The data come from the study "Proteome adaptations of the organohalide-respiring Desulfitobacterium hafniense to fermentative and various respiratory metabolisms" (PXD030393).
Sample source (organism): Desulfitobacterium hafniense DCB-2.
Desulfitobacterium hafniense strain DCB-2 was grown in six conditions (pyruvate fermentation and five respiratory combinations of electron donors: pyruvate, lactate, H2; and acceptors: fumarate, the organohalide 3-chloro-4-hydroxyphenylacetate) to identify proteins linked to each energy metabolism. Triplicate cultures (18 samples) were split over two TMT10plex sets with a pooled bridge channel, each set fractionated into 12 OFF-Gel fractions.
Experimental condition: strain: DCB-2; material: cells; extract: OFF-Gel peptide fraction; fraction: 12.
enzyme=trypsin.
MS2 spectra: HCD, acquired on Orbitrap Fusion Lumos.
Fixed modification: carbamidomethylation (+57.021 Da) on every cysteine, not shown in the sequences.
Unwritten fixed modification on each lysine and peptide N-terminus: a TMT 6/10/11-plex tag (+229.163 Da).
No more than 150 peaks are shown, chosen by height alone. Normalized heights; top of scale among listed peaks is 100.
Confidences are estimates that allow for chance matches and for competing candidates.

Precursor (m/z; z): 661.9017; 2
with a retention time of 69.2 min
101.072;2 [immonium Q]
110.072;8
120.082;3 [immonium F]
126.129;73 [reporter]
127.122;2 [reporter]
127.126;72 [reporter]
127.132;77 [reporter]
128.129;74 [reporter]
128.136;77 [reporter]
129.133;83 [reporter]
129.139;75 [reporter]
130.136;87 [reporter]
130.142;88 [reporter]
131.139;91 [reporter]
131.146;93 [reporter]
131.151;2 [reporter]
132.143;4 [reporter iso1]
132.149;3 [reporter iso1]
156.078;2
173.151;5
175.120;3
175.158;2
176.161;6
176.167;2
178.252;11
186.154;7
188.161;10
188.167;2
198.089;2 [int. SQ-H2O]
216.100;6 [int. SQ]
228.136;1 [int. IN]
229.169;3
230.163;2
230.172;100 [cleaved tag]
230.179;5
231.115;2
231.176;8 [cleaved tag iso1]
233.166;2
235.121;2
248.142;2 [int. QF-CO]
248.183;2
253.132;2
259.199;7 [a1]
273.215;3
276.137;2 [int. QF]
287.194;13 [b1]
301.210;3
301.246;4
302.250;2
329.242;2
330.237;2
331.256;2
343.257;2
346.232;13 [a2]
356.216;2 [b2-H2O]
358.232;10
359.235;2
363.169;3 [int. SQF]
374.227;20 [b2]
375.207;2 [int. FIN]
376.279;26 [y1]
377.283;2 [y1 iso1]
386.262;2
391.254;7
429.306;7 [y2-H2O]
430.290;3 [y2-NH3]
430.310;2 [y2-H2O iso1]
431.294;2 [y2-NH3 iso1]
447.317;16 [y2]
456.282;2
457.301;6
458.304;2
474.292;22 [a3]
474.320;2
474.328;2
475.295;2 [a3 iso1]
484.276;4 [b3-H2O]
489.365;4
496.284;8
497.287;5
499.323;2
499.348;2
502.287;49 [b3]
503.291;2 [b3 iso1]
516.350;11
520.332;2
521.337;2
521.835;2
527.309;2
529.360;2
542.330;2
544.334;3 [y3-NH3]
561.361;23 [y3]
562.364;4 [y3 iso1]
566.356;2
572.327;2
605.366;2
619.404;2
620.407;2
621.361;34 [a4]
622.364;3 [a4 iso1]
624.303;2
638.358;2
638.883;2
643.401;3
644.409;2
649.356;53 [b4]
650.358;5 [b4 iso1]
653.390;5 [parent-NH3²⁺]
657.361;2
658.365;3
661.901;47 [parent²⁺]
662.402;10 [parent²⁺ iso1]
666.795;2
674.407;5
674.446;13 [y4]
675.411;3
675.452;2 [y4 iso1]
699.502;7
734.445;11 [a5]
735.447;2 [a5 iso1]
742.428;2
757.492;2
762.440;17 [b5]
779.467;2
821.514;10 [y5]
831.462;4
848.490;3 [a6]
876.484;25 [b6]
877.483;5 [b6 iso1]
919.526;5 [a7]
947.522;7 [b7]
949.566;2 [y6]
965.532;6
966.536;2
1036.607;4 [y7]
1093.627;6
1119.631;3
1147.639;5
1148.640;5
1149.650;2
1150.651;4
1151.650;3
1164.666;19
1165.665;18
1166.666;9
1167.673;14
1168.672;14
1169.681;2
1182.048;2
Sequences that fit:
#1 GSQFINAK (99%)
Modified residues: only the fixed ones
Formula: C54[13C]8H101N13[15N]2O16
Bond coverage: 7 of 7
Source protein: Pentapeptide repeat protein (Dhaf_4656, B8FXQ2)
Residues: 134-141
Measured neutral mass: 1321.789 Da